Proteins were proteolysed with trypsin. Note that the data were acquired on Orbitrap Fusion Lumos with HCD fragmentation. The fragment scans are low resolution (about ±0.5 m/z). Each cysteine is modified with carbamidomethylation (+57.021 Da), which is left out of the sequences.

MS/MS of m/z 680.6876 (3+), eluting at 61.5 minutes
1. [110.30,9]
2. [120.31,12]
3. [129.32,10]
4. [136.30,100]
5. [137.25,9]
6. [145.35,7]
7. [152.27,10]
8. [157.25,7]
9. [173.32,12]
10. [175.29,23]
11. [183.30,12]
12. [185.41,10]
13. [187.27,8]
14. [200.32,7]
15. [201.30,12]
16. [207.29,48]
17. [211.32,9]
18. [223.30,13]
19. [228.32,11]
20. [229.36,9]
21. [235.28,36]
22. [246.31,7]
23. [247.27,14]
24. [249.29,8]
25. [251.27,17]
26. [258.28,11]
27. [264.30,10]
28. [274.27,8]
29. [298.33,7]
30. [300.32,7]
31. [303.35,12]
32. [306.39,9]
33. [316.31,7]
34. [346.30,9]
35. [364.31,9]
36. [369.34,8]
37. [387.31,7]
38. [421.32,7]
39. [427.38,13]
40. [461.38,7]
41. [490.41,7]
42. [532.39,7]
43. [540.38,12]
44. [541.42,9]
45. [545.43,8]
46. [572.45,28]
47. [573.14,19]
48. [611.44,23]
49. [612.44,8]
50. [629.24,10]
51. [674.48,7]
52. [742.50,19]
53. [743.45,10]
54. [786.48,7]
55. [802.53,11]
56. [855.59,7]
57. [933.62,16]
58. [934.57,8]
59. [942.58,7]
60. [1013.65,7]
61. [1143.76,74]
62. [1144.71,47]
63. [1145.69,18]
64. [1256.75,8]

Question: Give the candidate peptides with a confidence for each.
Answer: YAADLSYLPLMQELEKR
Assignment confidence: confident, 99%

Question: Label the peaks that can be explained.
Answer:
136.30 Imm-Y
1143.76 y9
207.29 a2
1144.71 y9 M+1
235.28 b2
572.45 y9++
175.29 y1
933.62 y7
303.35 y2
802.53 y6
629.24 y10++
152.27 y2++
211.32 b4++
306.39 b3
1256.75 y10
545.43 y4
934.57 y7 M+1
674.48 y5
421.32 b4
157.25 y1-H2O

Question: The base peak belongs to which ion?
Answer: Assignment for m/z 136.30: Imm-Y, i.e. the immonium ion of tyrosine.